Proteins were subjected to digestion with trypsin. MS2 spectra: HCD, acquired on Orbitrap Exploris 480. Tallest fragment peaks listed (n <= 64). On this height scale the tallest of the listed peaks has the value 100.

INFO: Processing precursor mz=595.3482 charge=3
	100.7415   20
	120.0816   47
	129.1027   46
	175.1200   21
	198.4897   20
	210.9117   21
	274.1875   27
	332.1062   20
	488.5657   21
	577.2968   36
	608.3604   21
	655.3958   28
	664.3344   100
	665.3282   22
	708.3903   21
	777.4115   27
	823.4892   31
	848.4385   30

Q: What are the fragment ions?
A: 175.1200 = y1, 274.1875 = y2, 577.2968 = y5, 655.3958 = b6, 664.3344 = y6, 777.4115 = y7, 823.4892 = b8, 848.4385 = y8

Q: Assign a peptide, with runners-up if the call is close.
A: ISLLEVPALAISSTDVR
Conf.: very strong

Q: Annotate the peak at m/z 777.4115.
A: The signal at m/z 777.4115 corresponds to y7, namely the last 7 residues (ISSTDVR), charge 1+.

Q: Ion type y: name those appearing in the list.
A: y1, y2, y5, y6, y7 and y8.

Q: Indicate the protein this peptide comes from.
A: Probable nicotinate-nucleotide adenylyltransferase (nadD, A0A8S0XUG5), residues 181 to 197.

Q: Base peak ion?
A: m/z 664.3344, ion y6, the last 6 residues (SSTDVR), charge 1+.